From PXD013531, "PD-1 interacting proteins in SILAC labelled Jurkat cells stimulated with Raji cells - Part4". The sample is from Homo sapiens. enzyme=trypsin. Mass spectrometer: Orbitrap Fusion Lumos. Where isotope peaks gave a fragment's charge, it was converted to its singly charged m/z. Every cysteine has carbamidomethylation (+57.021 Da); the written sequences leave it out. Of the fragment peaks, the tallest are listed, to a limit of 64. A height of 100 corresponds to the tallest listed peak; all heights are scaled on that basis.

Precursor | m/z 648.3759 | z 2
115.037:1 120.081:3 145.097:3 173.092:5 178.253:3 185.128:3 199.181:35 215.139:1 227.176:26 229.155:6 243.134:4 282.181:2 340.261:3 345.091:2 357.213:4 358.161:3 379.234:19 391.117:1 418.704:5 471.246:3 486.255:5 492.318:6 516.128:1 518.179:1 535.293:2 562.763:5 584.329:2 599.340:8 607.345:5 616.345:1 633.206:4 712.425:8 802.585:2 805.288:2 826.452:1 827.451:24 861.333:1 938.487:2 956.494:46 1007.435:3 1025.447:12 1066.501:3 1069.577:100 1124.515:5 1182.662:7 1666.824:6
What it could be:
1. IIIEDLLEATR(+10.01): 99%
Molecular formula: C51[13C]6H100N10[15N]4O19 | Precursor mass error: +0.0 ppm | Explained intensity: 74% | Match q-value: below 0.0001 | Source protein: Stalled ribosome sensor GCN1 (GCN1, Q92616) | Species: Homo sapiens
What each peak is: 145.097 (int AT-CO) | 173.092 (int AT) | 185.128 (y1) | 199.181 (a2) | 215.139 (int IE-CO) | 227.176 (b2) | 243.134 (int IE) | 340.261 (b3) | 357.213 (y3) | 358.161 (int IED) | 471.246 (int IIED) | 486.255 (y4) | 535.293 (y9²⁺) | 584.329 (b5) | 599.340 (y5) | 712.425 (y6) | 827.451 (y7) | 938.487 (y8-H2O) | 956.494 (y8) | 1069.577 (y9) | 1182.662 (y10)